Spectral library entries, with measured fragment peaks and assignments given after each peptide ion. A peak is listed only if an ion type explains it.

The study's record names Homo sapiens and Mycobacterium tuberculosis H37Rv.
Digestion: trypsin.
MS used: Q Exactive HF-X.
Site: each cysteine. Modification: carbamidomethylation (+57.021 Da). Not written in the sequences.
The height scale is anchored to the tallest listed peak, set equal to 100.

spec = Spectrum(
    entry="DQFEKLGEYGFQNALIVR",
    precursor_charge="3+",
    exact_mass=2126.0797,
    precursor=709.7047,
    mz_array=[101.071,102.055,120.081,136.076,143.118,157.133,158.092,171.113,175.119,185.128,186.087,199.181,226.082,227.066,227.175,243.108,244.093,258.144,274.187,276.133,300.154,387.271,391.160,500.354,571.392,685.434,761.381,796.467,813.494,942.500,947.448,960.563,1000.558,1017.579,1167.534,1366.705],
    intensity_array=[18,16,100,62,9,10,8,16,28,9,5,5,8,10,8,7,34,6,13,6,10,12,8,20,22,46,5,13,33,6,5,8,5,17,5,7],
    label=["Q immonium","E immonium","F immonium","Y immonium","int LG-CO","int AL-CO","y1-NH3","int LG","y1","int AL","int NA","int LI-CO","b2-H2O","b2-NH3","int LI","int QN","b2","int EK","y2","int QF","int LGE","y3","b3","y4","y5","y6","b6","y7-NH3","y7","y16++","b8","y8","y9-NH3","y9","b10","y12"]
)
Certainty: 0.99